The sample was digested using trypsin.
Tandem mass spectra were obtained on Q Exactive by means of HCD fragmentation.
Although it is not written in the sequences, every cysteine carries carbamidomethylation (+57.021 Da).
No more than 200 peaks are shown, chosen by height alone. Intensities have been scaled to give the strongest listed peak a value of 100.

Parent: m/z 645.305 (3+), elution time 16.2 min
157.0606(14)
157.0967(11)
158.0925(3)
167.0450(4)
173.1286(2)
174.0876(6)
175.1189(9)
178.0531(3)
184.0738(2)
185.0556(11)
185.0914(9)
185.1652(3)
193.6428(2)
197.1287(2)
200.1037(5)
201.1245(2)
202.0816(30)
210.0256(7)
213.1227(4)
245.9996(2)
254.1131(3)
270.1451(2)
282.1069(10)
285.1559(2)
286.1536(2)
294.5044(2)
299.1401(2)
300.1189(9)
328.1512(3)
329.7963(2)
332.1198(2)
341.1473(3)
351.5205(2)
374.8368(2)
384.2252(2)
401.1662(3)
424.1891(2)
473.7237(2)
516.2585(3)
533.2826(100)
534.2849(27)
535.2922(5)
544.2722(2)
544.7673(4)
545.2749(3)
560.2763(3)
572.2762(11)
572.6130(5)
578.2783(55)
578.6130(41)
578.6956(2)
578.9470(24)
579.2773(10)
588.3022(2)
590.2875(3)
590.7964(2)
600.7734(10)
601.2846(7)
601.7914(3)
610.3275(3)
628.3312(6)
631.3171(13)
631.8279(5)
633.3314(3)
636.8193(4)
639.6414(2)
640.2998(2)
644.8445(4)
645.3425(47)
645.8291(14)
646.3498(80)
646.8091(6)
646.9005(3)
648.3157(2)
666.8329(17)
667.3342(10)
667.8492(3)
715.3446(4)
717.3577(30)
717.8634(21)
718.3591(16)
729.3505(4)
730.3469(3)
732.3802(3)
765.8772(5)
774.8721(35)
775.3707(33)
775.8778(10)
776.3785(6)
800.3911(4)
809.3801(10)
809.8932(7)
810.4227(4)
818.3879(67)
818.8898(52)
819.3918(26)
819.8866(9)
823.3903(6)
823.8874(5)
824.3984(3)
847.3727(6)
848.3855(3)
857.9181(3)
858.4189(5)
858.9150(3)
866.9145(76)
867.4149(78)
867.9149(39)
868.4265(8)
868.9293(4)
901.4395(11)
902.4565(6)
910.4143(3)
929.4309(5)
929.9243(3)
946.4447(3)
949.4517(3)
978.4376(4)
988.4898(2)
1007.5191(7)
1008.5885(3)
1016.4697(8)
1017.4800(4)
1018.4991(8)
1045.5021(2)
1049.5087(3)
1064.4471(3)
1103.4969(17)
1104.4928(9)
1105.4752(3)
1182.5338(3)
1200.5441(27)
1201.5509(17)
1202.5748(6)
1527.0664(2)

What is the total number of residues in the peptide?
Residues: 18.

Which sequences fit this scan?
SNPSDTASRPSSVDPNFR
Match confidence: very strong, 99%

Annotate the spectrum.
y4	533.2826
y16^2+i	867.4149
y16^2	866.9145
y15^2	818.3879
y16^3	578.2783
y15^2+i	818.8898
y16^3+i	578.6130
y16^2+2i	867.9149
y14^2	774.8721
y14^2+i	775.3707
y13^2	717.3577
b2	202.0816
y4+i	534.2849
y15^2+2i	819.3918
y16^3+2i	578.9470
y13^2+i	717.8634
y12^2	666.8329
y13^2+2i	718.3591
y11^2	631.3171
b2-NH3	185.0556
int(PS-CO)	157.0967
y16^3+3i	579.2773
y15-H2O^2	809.3801
y14^2+2i	775.8778
y12^2+i	667.3342
b3-NH3	282.1069
int(PS)	185.0914
y15^2+3i	819.8866
int(PSD)	300.1189
y1	175.1189
y9	1018.4991
a2	174.0876
y14^2+3i	776.3785
y16-H2O^2+i	858.4189
y4+2i	535.2922
int(PSDT)	401.1662
y16-H2O^2	857.9181
y1-NH3	158.0925
y4-NH3	516.2585
y16-H2O^2+2i	858.9150
y5	648.3157
b2-H2O	184.0738